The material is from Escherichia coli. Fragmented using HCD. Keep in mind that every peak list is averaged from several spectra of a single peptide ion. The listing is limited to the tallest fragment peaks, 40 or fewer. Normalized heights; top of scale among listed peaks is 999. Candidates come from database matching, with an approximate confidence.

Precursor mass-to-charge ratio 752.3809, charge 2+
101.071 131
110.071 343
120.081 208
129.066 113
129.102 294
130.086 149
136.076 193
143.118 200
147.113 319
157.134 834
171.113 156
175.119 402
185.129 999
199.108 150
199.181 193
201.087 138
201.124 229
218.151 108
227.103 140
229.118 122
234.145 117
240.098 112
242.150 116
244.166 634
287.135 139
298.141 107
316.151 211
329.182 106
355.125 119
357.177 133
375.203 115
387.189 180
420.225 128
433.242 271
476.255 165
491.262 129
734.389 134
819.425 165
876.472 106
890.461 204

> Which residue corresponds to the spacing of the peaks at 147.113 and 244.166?
Difference 97.053, in line with proline (P) (residue mass 97.053).

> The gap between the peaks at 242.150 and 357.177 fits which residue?
The gap equals 115.027 and corresponds to aspartate (D), which has a residue mass of 115.027.

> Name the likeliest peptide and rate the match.
IAGDAAEGMLVTMPK (firm)

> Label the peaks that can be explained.
internal AG-CO	101.071
internal AG	129.066
y1-H2O	129.102
y1-NH3	130.086
y1	147.113
a2	157.134
b2	185.129
internal AE	201.087
internal VT	201.124
b3	242.150
y2	244.166
a4	329.182
b4	357.177
y3	375.203
y4	476.255
y8	876.472